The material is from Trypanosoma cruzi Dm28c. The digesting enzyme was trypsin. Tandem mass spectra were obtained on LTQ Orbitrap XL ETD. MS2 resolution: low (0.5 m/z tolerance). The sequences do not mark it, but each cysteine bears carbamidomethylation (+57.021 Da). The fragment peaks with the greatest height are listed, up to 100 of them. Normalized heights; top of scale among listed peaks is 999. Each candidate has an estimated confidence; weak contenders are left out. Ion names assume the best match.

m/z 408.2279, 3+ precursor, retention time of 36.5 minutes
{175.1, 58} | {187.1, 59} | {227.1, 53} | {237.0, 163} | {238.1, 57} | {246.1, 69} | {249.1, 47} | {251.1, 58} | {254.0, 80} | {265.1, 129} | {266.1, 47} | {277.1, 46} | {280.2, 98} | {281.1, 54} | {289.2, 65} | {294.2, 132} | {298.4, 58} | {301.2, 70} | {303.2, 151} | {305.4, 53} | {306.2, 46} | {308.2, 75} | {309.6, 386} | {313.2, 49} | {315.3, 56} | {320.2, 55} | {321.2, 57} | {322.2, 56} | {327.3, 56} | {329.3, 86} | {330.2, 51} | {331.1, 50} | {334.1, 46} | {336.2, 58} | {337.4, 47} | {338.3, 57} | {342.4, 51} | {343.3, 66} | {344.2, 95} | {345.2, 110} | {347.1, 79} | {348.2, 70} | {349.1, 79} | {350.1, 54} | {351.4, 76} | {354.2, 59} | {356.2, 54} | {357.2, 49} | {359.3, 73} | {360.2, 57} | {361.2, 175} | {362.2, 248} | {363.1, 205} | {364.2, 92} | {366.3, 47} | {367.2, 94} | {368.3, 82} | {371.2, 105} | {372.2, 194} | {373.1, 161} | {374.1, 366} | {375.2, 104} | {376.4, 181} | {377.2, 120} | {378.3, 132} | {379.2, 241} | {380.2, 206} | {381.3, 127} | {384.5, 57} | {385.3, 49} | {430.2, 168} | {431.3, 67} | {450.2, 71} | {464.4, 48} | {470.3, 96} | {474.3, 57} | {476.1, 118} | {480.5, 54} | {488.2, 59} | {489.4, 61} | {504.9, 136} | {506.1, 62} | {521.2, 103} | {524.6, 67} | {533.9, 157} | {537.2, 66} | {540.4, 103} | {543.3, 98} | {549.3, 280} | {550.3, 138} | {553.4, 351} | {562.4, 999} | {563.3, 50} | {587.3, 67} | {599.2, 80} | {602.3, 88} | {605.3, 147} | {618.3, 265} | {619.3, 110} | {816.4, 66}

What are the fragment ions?
  175.1 y1
  246.1 y2
  374.1 y3
  521.2 y4
  618.3 y5
  309.6 y5^2
  816.4 y7
  533.9 y9^2
  562.4 y10^2
  605.3 b6
  303.2 b6^2
  553.4 y10-H2O^2
  294.2 b6-H2O^2
  375.2 y3+i
  619.3 y5+i

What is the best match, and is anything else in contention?
VGIHPTPFQAR, probability 0.98

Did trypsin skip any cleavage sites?
It has none.

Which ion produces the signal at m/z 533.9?
The annotation at m/z 533.9 is y9^2, which stands for the last 9 residues (IHPTPFQAR), charge 2+.